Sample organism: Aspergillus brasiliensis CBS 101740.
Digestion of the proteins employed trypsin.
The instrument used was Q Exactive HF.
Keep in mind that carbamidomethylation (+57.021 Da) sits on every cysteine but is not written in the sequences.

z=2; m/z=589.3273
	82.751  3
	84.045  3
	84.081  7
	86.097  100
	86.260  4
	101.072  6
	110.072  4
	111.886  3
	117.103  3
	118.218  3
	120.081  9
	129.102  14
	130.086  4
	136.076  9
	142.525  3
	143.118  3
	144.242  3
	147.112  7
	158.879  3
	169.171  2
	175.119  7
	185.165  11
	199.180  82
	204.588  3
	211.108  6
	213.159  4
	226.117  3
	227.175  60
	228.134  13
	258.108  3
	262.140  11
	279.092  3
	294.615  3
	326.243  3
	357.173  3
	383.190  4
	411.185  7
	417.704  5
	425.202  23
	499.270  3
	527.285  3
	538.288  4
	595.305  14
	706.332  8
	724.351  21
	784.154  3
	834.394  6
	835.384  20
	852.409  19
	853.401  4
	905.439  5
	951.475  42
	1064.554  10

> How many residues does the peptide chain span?
It contains 10 residues.

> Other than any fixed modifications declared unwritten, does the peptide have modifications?
Nope.

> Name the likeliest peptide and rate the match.
ILVQEGIYDK (prob. 0.99)

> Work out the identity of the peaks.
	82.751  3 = unknown
	84.045  3 = immonium E-H2O
	84.081  7 = immonium K-NH3
	86.097  100 = immonium L/I
	86.260  4 = unknown
	101.072  6 = immonium Q
	110.072  4 = unknown
	111.886  3 = unknown
	117.103  3 = unknown
	118.218  3 = unknown
	120.081  9 = unknown
	129.102  14 = y1-H2O
	130.086  4 = y1-NH3
	136.076  9 = immonium Y
	142.525  3 = unknown
	143.118  3 = unknown
	144.242  3 = unknown
	147.112  7 = y1
	158.879  3 = unknown
	169.171  2 = unknown
	175.119  7 = unknown
	185.165  11 = int(LV-CO)
	199.180  82 = a2
	204.588  3 = unknown
	211.108  6 = unknown
	213.159  4 = int(LV)
	226.117  3 = unknown
	227.175  60 = b2
	228.134  13 = int(VQ)
	258.108  3 = int(QE)
	262.140  11 = y2
	279.092  3 = unknown
	294.615  3 = unknown
	326.243  3 = b3
	357.173  3 = int(VQE)
	383.190  4 = unknown
	411.185  7 = unknown
	417.704  5 = y7-H2O²⁺
	425.202  23 = y3
	499.270  3 = unknown
	527.285  3 = unknown
	538.288  4 = y4
	595.305  14 = y5
	706.332  8 = y6-H2O
	724.351  21 = y6
	784.154  3 = unknown
	834.394  6 = y7-H2O
	835.384  20 = y7-NH3
	852.409  19 = y7
	853.401  4 = unknown
	905.439  5 = unknown
	951.475  42 = y8
	1064.554  10 = y9